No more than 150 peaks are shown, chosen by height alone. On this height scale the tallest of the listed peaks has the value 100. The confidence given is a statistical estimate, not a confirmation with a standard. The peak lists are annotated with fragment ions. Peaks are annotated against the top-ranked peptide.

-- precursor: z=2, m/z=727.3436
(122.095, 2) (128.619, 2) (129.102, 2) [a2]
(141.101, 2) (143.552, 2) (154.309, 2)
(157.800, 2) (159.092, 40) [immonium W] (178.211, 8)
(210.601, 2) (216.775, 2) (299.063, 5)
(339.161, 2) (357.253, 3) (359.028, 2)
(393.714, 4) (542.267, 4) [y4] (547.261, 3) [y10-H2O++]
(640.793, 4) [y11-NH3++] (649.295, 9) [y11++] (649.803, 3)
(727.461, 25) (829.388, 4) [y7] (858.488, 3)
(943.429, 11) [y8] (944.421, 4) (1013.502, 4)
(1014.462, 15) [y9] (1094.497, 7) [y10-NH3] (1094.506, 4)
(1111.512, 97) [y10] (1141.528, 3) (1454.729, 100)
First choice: GVWPANTGEEHTR [high, 99%]
Mods: none
Mass error: -1.3 ppm
Explained intensity: 51%
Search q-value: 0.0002
Order not shown by the fragments: G1-V2, T7-E9, E10-R13

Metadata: The study covers Spodoptera frugiperda and Trichoplusia ni. Sample conditions: strain: High Five; material: cells; extract: tryptic peptides, high pH reversed-phase prefractionated; method: MaxQuant Andromeda peak list, HCD FTMS. Proteins were digested with trypsin. Multiply charged fragments may be listed at their singly charged m/z, since the data were charge-deconvoluted.